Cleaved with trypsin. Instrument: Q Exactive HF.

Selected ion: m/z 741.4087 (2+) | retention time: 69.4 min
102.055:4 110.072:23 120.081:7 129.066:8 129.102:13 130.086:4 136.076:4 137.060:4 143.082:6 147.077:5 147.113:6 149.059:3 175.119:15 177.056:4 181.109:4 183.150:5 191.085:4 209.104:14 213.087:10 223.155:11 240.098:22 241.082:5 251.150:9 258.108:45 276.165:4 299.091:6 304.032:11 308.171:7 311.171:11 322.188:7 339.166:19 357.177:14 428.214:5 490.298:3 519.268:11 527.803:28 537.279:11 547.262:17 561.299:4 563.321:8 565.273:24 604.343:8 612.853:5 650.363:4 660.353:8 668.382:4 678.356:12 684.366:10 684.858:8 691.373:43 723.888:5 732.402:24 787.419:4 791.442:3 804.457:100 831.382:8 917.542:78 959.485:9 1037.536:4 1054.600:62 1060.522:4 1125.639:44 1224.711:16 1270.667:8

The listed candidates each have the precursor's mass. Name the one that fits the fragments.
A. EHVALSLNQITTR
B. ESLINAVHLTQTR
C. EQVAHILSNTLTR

Selected: C, EQVAHILSNTLTR. Matched b and y fragment ions: 4 for A, 2 for B and 19 for C.

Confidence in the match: 99%
Assignments:
a1+ 102.055
imm. H 110.072
y1+ 175.119
int(AH-CO) 181.109
int(AH) 209.104
int(HI-CO) 223.155
b2-H2O+ 240.098
b2-NH3+ 241.082
int(HI) 251.150
b2+ 258.108
y2+ 276.165
int(VAH) 308.171
int(AHI) 322.188
b3-H2O+ 339.166
b3+ 357.177
b4+ 428.214
y4+ 490.298
y9++ 527.803
a5+ 537.279
b5-H2O+ 547.262
y10++ 563.321
b5+ 565.273
y5+ 604.343
y11++ 612.853
a6+ 650.363
b6-H2O+ 660.353
b6+ 678.356
y6+ 691.373
precursor-H2O++ 732.402
b7+ 791.442
y7+ 804.457
y8+ 917.542
y9+ 1054.600
y10+ 1125.639
y11+ 1224.711